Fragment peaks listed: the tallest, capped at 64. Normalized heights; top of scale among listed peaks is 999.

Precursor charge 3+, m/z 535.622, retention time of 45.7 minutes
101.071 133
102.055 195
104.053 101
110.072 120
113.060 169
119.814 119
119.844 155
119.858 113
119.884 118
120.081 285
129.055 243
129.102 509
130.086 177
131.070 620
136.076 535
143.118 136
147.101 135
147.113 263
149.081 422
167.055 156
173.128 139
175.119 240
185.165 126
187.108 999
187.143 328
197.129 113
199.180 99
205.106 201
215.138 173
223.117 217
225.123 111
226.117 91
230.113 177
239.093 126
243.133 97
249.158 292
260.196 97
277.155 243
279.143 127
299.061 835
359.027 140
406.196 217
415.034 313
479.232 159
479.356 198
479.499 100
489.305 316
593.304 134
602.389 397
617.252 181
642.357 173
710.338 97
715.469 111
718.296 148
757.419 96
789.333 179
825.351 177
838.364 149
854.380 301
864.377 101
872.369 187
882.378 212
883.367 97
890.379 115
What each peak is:
147.113: y1+ +K
260.196: y2+ +L
489.305: y4+ +TQ
602.389: y5+ +I
715.469: y6+ +I
617.252: b5+
718.296: b6+ +T
789.333: b7+ +A
890.379: b8+ +T
129.102: y1-H2O+
130.086: y1-NH3+
872.369: b8-H2O+
101.071: imm Q
102.055: imm E
Leading candidate: SRDEETATIITQLK
Conf.: 0.99
Not ruled out: -
Elemental formula: C67H117N19O26; Calculated mass: 1603.8417 Da; Bonds covered: 8 of 13; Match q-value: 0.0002; Protein: Centrosomal protein of 128 kDa (CEP128, Q6ZU80); Species: Homo sapiens

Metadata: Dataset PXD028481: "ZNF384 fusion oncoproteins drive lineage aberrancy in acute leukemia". The biological source of the sample is Homo sapiens. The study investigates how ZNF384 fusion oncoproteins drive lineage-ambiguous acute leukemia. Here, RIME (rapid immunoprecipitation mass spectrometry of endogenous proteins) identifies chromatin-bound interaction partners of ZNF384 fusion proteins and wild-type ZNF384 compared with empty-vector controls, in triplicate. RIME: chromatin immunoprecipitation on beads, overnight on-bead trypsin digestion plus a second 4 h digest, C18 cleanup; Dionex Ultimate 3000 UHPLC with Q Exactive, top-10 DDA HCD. Experimental condition: extract: RIME chromatin immunoprecipitation. Protein cleavage by trypsin. These are HCD spectra acquired on Q Exactive.